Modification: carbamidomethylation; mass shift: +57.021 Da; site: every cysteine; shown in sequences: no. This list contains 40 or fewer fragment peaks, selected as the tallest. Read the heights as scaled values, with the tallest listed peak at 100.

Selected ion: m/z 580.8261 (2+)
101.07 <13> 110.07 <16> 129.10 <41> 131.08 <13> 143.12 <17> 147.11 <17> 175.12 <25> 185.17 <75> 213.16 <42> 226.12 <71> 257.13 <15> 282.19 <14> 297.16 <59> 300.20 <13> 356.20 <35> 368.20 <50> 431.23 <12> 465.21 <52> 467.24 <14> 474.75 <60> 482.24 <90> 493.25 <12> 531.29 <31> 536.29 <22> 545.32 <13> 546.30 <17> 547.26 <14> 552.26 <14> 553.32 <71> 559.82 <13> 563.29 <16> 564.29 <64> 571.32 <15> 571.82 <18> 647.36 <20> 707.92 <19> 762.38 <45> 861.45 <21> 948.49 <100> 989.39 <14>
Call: VLSVDTEKNR, probability 99%
Modifications: none
Formula: C48H85N15O18
Calculated mass: 1159.6197 Da
Explained intensity: 38%
Protein: 30S ribosomal protein S1 (rpfA, A0A1D2LUN4)
Location: 241-250
Species: Brochothrix thermosphacta
Marked peaks: 948.49 = y8, 185.17 = a2, 474.75 = y8 2+, 762.38 = y6, 213.16 = b2, 531.29 = y9 2+, 175.12 = y1, 861.45 = y7, 647.36 = y5, 571.82 = precursor-H2O 2+, 546.30 = y4, 282.19 = b3-H2O, 300.20 = b3, 431.23 = y7 2+

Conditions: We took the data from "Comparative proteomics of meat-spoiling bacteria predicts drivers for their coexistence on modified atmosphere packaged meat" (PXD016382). Recorded for this sample: material: bacterial cells; medium: meat simulation medium; time: exponential growth phase. The sample was digested using trypsin. Fragmentation was carried out by HCD, with Q Exactive HF-X as the instrument.